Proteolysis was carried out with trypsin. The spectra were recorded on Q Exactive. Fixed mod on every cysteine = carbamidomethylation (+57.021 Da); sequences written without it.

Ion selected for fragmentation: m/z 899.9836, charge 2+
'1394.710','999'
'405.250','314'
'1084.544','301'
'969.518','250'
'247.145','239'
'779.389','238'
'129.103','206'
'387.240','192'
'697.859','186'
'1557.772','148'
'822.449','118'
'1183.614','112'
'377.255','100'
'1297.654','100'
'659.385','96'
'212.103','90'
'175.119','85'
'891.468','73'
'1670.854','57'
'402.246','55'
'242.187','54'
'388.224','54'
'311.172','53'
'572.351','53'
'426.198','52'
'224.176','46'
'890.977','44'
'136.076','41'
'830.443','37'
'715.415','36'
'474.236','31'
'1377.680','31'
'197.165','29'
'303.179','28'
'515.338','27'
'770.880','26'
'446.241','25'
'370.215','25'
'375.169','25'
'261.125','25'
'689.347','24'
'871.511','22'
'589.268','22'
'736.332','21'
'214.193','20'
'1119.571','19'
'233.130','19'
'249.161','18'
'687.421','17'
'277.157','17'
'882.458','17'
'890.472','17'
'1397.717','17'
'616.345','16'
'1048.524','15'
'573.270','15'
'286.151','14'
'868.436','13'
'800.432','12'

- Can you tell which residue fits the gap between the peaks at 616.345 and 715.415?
  The two peaks differ by 99.070; this matches valine (V), residue mass 99.068.

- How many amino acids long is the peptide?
  It contains 15 residues.

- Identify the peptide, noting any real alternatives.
  1) KLYPNVDFYSGIVQR (confident, 99%)

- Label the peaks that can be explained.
  imm(Y) (136.08), y1 (175.12), int. PN (212.10), a2 (214.19), b2-H2O (224.18), int. YP-CO (233.13), b2 (242.19), int. LY-CO (249.16), int. YP (261.13), int. LY (277.16), y2-NH3 (286.15), y2 (303.18), int. PNV (311.17), int. YPN (375.17), a3 (377.26), b3-H2O (387.24), b3-NH3 (388.22), y3 (402.25), b3 (405.25), int. PNVD (426.20), int. YPNV (474.24), y5 (572.35), int. PNVDF (573.27), b5 (616.35), y6 (659.39), a6 (687.42), y12-NH3++ (689.35), y12++ (697.86), b6 (715.42), int. PNVDFY (736.33), y13-NH3++ (770.88), y13++ (779.39), y7 (822.45), b7 (830.44), parent-H2O++ (890.98), parent-NH3++ (891.47), y8 (969.52), y9 (1084.54), y10 (1183.61), y11 (1297.65), y12-NH3 (1377.68), y12 (1394.71), b12 (1397.72), y13 (1557.77), y14 (1670.85)

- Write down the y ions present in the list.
  y1, y2, y3, y5, y6, y7, y8, y9, y10, y11, y12, y13 and y14.

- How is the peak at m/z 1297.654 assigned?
  m/z 1297.654 is y11: the last 11 residues (NVDFYSGIVQR), charge 1+.

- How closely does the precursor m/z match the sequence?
  Against the calculated m/z of 899.9780, the error is +6.3 ppm.

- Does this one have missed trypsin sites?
  1 altogether: after K1.